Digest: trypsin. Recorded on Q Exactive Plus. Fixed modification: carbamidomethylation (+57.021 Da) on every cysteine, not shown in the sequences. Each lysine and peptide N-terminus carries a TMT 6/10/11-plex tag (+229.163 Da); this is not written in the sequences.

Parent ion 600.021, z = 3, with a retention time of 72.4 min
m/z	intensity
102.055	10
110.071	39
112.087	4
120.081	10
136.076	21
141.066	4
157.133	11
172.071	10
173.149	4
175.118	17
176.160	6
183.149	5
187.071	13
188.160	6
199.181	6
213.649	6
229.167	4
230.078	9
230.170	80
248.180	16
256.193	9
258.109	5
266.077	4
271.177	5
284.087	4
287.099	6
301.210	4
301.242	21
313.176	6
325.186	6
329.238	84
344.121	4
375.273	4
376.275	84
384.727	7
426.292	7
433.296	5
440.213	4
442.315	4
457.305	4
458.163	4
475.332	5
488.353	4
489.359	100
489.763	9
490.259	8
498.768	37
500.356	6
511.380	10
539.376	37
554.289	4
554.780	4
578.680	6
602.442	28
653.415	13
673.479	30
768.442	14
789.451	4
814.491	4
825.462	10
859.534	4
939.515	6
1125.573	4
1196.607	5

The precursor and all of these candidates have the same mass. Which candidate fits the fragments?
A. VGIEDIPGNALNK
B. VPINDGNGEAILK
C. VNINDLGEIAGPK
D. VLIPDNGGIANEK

Choice B, VPINDGNGEAILK.

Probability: 0.99
Marked peaks: 376.275 = y1 +K, 489.359 = y2 +L, 602.442 = y3 +I, 673.479 = y4 +A, 859.534 = y6 +GE, 329.238 = b1 +V, 426.292 = b2 +P, 539.376 = b3 +I, 653.415 = b4 +N, 768.442 = b5 +D, 825.462 = b6 +G, 939.515 = b7 +N, 1125.573 = b9 +GE, 1196.607 = b10 +A, 301.242 = a1, 511.380 = a3, 172.071 = int. GN, 187.071 = int. GE, 230.078 = int. ND, 258.109 = int. GEA, 287.099 = int. NDG, 325.186 = int. PIN, 344.121 = int. DGNG, 440.213 = int. PIND, 102.055 = E immonium, 230.170 = cleaved tag